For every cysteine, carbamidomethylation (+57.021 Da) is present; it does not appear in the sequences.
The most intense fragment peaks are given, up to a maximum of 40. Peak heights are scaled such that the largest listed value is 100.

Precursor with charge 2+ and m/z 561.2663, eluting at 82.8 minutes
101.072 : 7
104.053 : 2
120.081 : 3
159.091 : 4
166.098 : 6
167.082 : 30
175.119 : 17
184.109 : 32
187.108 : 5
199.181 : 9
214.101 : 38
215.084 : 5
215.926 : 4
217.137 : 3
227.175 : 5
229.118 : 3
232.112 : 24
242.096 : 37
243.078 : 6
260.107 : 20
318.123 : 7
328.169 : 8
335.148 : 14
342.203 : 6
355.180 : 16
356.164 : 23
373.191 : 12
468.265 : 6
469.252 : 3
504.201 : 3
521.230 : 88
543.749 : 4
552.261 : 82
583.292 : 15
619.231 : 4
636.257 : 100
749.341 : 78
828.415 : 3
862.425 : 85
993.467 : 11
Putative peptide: QMLLDWCR, probability 0.99
Elemental formula: C48H76N14O13S2 | Theoretical neutral mass: 1120.5158 Da | Intensity explained: 83% | Protein: Smoothelin (Smtn, Q921U8) | Protein positions: 809-816 | Organism: Mus musculus | Residues whose order the peaks leave open: none
Fragment assignments: 101.07 is a1, 104.05 is immonium M, 159.09 is immonium W, 175.12 is y1, 199.18 is int LL-CO, 227.18 is int LL, 229.12 is int LD, 232.11 is a2, 242.10 is b2-H2O, 243.08 is b2-NH3, 260.11 is b2, 318.12 is y2-NH3, 335.15 is y2, 342.20 is int LLD, 355.18 is b3-H2O, 356.16 is b3-NH3, 373.19 is b3, 468.27 is b4-H2O, 469.25 is b4-NH3, 504.20 is y3-NH3, 521.23 is y3, 552.26 is precursor-H2O(2+), 583.29 is b5-H2O, 619.23 is y4-NH3, 636.26 is y4, 749.34 is y5, 862.43 is y6, 993.47 is y7

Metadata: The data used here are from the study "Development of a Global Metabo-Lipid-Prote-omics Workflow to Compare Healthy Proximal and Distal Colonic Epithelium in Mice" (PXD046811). This sample is of Mus musculus origin. Sample conditions: genotype: wild type; health: healthy. Enzymatic digestion was performed using trypsin. For these measurements the instrument was Q Exactive HF-X and fragmentation was done by HCD.